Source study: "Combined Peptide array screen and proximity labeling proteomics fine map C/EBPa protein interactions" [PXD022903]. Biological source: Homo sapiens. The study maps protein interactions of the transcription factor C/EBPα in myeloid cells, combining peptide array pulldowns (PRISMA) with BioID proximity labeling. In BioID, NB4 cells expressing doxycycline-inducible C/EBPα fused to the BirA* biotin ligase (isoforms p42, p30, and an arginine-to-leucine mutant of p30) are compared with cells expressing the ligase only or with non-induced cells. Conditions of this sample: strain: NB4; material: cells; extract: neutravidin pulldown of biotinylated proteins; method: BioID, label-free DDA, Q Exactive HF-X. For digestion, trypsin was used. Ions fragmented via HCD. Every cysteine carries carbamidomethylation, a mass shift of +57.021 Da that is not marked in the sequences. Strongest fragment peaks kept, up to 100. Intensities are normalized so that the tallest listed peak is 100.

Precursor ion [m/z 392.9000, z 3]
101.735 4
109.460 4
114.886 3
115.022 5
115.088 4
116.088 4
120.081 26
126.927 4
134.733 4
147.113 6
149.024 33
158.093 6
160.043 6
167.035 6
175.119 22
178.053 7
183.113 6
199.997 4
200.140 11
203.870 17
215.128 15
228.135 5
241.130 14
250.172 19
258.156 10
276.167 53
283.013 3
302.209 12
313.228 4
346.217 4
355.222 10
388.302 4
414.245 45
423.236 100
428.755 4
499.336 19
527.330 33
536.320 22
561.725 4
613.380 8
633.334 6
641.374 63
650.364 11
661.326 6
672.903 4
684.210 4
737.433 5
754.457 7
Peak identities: Imm-F at 120.081, y1-NH3 at 158.093, y1 at 175.119, int IN-CO at 200.140, int IN at 228.135, b2-NH3 at 241.130, b2 at 258.156, y2 at 276.167, b4 at 414.245, y3 at 423.236, a5 at 499.336, b5 at 527.330, y4 at 536.320, a6 at 613.380, y5-NH3 at 633.334, b6 at 641.374, y5 at 650.364, b7-NH3 at 737.433, b7 at 754.457
Sequence: TRVGINIFTR (99%)
Modifications: none
Chemical formula: C52H89N17O14
Share of listed intensity explained: 69%
Bond coverage: 7 of 9
From protein: Avidin (AVD, P02701)
Observed mass: 1175.678 Da